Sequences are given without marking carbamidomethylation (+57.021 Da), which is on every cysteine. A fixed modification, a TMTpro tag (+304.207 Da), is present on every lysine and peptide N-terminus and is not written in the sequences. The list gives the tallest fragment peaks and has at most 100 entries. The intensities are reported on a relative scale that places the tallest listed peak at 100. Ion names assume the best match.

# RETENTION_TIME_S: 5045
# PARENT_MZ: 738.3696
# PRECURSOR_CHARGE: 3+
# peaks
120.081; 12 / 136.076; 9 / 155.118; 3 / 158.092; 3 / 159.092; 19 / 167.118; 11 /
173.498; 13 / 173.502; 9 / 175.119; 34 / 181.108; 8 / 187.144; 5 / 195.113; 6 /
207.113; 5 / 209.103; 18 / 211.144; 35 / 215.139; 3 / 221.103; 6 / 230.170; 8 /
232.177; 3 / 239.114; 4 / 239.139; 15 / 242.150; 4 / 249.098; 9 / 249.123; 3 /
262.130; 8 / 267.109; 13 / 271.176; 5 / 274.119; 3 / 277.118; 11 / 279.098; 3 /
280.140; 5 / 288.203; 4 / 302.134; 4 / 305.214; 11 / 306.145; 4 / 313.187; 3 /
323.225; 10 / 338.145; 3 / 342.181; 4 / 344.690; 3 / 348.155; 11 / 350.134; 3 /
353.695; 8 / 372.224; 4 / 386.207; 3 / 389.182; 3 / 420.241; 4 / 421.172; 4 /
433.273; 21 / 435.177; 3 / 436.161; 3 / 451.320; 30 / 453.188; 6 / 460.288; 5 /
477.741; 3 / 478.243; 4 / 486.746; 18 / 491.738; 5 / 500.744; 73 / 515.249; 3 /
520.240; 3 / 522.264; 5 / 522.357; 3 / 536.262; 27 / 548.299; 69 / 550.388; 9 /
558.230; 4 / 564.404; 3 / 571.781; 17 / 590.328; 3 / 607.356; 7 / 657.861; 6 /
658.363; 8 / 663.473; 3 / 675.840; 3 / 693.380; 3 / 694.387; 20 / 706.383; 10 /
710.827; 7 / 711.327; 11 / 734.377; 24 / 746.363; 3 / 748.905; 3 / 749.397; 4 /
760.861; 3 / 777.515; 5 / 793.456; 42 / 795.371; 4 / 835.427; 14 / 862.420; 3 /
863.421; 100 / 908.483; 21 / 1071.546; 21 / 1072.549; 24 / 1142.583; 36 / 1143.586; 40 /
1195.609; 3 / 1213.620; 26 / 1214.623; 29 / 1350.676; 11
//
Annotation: y1 175.119; y2 288.203; y4 460.288; y5 607.356; y6 694.387; y7 793.456; y8 908.483; y9 1071.546; y10 1142.583; y11 1213.620; y12 1350.676; y12²⁺ 675.840; b1 433.273; b2 548.299; b3 734.377; b4 863.421; b5²⁺ 500.744; b6²⁺ 536.262; b7²⁺ 571.781; b9²⁺ 710.827; y1-NH3 158.092; y2-NH3 271.176; y3-NH3 372.224; y5-NH3 590.328; y11-H2O 1195.609; b5-H2O²⁺ 491.738; a3 706.383; a4 835.427; internal HA-CO 181.108; internal TI-CO 187.144; internal HA 209.103; internal TI 215.139; internal EH-CO 239.114; internal EH-H2O 249.098; internal EH 267.109; internal YD 279.098; internal HAA 280.140; internal DVS 302.134; internal AAY 306.145; internal EHA 338.145; internal AYD 350.134; internal AAYD 421.172; internal WEH-H2O 435.177; internal WEH 453.188; imm. F 120.081; imm. Y 136.076; imm. W 159.092; tag ion 305.214; b9²⁺ M+1 711.327; y9 M+1 1072.549; y10 M+1 1143.586; y11 M+1 1214.623
Candidate sequences: {"QDWEHAAYDVSFATIR": "99%"}
Elemental formula: C94[13C]7H146N24[15N]2O30 | Mass error: -0.2 ppm | Matched intensity: 73% | Neutral mass: 2212.087 Da | Residues the ladder does not order: A13-T14

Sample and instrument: Sample from Rattus norvegicus. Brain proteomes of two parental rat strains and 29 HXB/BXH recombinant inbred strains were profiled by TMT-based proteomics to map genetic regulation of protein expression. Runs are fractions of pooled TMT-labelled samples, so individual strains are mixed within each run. Experimental condition: material: whole brain. The proteins had been digested by trypsin. The spectra come from Orbitrap Fusion, and fragmentation was by HCD.